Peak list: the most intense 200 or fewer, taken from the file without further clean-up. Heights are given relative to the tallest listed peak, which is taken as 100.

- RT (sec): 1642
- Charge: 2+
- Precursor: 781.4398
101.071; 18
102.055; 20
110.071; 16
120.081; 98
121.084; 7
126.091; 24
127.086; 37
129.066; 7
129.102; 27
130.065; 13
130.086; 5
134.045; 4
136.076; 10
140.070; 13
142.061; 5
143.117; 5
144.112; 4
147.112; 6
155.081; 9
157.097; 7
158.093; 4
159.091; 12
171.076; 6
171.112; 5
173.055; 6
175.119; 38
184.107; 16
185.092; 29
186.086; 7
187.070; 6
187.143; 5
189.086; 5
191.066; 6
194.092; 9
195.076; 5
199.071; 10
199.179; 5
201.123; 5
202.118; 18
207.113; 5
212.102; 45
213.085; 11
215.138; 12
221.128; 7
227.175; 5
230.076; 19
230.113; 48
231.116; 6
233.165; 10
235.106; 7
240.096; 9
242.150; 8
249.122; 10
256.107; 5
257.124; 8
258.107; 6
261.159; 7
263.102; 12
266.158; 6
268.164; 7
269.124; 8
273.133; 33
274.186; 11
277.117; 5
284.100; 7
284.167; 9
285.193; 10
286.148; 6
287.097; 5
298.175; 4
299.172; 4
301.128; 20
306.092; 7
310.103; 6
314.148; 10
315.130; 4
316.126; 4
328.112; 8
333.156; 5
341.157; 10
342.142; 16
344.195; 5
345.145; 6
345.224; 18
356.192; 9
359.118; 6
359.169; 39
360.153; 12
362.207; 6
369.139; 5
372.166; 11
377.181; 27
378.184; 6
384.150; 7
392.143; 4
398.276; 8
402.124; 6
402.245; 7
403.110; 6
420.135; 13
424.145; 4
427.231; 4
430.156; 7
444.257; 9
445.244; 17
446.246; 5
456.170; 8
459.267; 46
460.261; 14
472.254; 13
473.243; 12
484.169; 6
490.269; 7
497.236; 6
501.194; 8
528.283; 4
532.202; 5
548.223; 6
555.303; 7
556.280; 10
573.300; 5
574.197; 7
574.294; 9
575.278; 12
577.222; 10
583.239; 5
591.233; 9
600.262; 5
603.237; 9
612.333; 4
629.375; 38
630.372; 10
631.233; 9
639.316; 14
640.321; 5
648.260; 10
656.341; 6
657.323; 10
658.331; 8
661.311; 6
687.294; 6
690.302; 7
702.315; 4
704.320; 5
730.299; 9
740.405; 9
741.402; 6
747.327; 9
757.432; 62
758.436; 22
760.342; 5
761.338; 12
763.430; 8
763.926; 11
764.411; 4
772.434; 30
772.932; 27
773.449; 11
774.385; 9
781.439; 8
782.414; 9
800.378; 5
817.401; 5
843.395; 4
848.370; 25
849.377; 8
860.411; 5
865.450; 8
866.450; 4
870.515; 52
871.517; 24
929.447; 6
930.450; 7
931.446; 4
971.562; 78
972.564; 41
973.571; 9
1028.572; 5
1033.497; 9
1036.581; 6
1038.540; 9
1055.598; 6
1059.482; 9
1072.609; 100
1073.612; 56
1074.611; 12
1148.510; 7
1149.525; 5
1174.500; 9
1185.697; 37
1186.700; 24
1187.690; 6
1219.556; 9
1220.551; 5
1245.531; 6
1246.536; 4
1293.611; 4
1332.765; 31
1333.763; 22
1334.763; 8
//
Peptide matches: {"QTFLTTLQK[Acetyl]GQVR": 0.99}
Modified residues: acetylation on K9; Theoretical neutral mass: 1560.8624 Da; Bonds covered: 11 of 12; Protein match: Small ribosomal subunit protein bS1 (rpsA, Q9S2K5); Location: 203-215
Labelled peaks: 1072.609: y9, 120.081: immonium F, 971.562: y8, 757.432: y6, 1073.612: y9 iso1, 870.515: y7, 230.113: b2, 459.267: y4, 212.102: b2-H2O, 972.564: y8 iso1, 359.169: b3-H2O, 175.119: y1, 629.375: y5, 1185.697: y10, 1332.765: y11, 772.434: prec-H2O++, 772.932: prec-H2O++ iso1, 377.181: b3, 871.517: y7 iso1, 126.091: immonium K(ac)-NH3, 1186.700: y10 iso1, 758.436: y6 iso1, 1333.763: y11 iso1, 202.118: a2, 101.071: a1, 472.254: b4-H2O, 473.243: b4-NH3, 1074.611: y9 iso2, 360.153: b3-NH3, 215.138: int(LT), 274.186: y2, 213.085: b2-NH3, 233.165: int(FL-CO), 249.122: int(TF), 740.405: y6-NH3, 356.192: int(QK[Acetyl]G), 973.571: y8 iso2, 242.150: int(LQ), 1334.763: y11 iso2, 781.439: prec++, 186.086: int(GQ), 261.159: int(FL), 121.084: immonium F iso1, 402.245: y3, 221.128: int(TF-CO), 490.269: b4, 231.116: b2 iso1, 362.207: int(TFL), 378.184: b3 iso1, 741.402: y6-NH3 iso1, 573.300: b5-H2O, 187.143: int(LT-CO), 143.117: immonium K(ac), 344.195: int(TFL-H2O), 299.172: int(QK[Acetyl]), 158.093: y1-NH3

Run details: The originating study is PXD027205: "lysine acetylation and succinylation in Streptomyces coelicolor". Taxon: Streptomyces coelicolor. The sample: strain: M145; material: mycelium cells; medium: TSB with 50 mM glucose; time: log phase, 2 days. Proteins were cut into peptides with trypsin. Data were collected with HCD fragmentation on Q Exactive HF-X.